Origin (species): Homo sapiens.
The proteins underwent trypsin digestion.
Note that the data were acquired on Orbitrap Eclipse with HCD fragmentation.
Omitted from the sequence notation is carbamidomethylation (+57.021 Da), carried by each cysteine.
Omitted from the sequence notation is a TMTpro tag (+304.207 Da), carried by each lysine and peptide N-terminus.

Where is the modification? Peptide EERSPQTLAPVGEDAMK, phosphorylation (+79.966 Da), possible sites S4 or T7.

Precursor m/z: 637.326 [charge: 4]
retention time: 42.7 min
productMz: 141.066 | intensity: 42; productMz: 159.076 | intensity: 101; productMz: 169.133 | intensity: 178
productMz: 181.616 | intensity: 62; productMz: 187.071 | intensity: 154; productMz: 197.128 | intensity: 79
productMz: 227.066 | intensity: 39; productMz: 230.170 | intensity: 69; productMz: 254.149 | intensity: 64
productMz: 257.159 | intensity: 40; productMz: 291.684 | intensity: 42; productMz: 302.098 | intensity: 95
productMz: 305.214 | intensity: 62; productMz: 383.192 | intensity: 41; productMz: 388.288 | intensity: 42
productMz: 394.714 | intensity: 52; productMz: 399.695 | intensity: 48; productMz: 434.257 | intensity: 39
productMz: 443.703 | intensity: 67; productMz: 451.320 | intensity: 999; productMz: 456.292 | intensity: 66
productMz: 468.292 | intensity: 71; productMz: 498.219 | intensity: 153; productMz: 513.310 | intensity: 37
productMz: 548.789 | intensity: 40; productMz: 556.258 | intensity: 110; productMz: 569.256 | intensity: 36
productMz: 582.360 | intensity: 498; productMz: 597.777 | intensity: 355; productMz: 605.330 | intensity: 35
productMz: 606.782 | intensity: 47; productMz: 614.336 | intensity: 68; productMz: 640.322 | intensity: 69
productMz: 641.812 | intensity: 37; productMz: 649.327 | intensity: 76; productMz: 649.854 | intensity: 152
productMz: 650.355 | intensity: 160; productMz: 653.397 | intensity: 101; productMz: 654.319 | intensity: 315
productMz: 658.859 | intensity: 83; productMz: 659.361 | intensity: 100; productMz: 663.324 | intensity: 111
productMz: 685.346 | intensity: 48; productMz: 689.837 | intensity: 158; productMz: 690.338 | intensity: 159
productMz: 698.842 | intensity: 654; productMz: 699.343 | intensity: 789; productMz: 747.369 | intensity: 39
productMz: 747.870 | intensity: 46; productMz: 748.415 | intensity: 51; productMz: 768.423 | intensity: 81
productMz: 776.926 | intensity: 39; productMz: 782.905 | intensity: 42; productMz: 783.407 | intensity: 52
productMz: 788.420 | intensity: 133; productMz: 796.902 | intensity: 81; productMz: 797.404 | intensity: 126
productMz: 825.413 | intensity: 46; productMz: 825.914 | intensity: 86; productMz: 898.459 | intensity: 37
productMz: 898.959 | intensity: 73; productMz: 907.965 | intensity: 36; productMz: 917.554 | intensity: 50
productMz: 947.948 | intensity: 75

The ion evidence from b4++ at 443.703 and b6++ at 556.258 matches a modified S4 and not a modification on T7. Answer: S4 (EERS[+79.9663]PQTLAPVGEDAMK).

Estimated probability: 0.99
Ion assignments:
y1 451.320
y2 582.360
y2++ 291.684
y3 653.397
y4 768.423
b1 434.257
b4++ 443.703
b6++ 556.258
b7++ 606.782
b8++ 663.324
b9++ 698.842
b10++ 747.369
b11++ 796.902
b12++ 825.413
y10-H2O++ 658.859
y10-NH3++ 659.361
b4-H3PO4 788.420
b4-H3PO4++ 394.714
b7-H2O++ 597.777
b8-H3PO4++ 614.336
b8-H2O++ 654.319
b9-H3PO4++ 649.854
b9-H2O++ 689.837
b14-H3PO4++ 898.459
int GE-CO 159.076
int PV-CO 169.133
int GE 187.071
int PV 197.128
int PVG 254.149
int GED 302.098
int PVGE 383.192
int PVGED 498.219
int PVGEDA 569.256
cleaved tag 305.214
b9-H3PO4++ isotope 650.355
b9-H2O++ isotope 690.338
b9++ isotope 699.343
b10++ isotope 747.870
b11++ isotope 797.404
b12++ isotope 825.914
b14-H3PO4++ isotope 898.959